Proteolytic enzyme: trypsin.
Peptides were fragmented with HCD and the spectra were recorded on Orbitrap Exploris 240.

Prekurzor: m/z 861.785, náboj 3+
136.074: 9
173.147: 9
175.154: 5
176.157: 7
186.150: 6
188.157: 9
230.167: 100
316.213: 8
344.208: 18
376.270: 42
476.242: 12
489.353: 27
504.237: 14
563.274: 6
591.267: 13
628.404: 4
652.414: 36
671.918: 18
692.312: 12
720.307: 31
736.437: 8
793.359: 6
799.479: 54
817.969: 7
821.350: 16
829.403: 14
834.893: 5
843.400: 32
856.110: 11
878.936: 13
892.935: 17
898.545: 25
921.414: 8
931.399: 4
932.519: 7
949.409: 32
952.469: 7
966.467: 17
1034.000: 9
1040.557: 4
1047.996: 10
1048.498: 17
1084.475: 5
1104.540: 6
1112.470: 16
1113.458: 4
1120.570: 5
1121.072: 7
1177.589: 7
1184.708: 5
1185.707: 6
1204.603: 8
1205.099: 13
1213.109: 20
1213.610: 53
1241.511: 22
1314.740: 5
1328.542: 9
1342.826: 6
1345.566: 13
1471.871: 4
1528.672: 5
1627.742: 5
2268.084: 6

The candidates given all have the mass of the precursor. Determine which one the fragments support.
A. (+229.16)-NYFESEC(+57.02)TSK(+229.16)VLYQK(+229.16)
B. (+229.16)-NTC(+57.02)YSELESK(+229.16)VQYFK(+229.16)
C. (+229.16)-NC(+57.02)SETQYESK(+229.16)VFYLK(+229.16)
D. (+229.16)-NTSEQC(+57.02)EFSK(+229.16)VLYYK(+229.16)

C fits best. Matched b and y ion counts: 4 for A, 4 for B, 28 for C and 6 for D.

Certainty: very high
Peaks accounted for:
  136.074 Imm-Y
  230.167 cleaved tag
  316.213 a1
  344.208 b1
  376.270 y1
  476.242 a2
  489.353 y2
  504.237 b2
  563.274 a3
  591.267 b3
  628.404 y6++
  652.414 y3
  671.918 y7++
  692.312 a4
  720.307 b4
  736.437 y8++
  793.359 a5
  799.479 y4
  817.969 y9++
  821.350 b5
  834.893 b10-NH3++
  843.400 b10++
  856.110 prec-NH3+++
  892.935 b11++
  898.545 y5
  921.414 a6
  931.399 b6-H2O
  932.519 y11++
  949.409 b6
  966.467 b12++
  1040.557 y13++
  1047.996 b13++
  1048.498 b13++ isotope
  1084.475 a7
  1104.540 b14++
  1112.470 b7
  1120.570 y14++
  1121.072 y14++ isotope
  1241.511 b8
  1328.542 b9
  1342.826 y7
  1471.871 y8